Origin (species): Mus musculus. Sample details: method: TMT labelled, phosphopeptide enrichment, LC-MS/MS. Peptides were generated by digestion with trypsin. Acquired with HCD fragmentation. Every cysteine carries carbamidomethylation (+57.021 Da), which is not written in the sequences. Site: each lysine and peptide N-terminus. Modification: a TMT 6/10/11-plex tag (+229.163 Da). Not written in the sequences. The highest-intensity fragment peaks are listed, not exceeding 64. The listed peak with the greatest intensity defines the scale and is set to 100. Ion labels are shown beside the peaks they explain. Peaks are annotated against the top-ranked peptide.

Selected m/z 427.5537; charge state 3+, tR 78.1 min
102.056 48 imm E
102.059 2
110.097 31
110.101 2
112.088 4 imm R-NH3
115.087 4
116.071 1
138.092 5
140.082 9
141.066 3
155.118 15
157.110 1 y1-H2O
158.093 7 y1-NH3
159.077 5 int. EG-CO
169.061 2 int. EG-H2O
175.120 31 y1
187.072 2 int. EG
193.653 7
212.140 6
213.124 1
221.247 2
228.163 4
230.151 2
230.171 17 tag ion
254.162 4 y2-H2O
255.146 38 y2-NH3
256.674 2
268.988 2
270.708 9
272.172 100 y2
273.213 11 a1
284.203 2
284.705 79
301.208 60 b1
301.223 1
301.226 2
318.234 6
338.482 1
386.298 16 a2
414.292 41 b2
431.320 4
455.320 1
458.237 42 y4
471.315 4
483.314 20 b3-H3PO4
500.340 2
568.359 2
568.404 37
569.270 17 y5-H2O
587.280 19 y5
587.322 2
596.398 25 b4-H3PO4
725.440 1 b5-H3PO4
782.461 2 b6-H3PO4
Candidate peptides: {"AIS[Phospho]LEGEPR": "very strong, 99%"}
Modified residues: phosphorylation on S3; Molecular formula: C49[13C]4H91N13[15N]O20P; Matched intensity: 67%; Cleavages seen: 6 of 8; Protein: Disks large homolog 2 (Dlg2, Q91XM9); Location: 412-420; Organism: Mus musculus; Measured neutral mass: 1279.639 Da; Residues the ladder does not order: S3-L4, G6-E7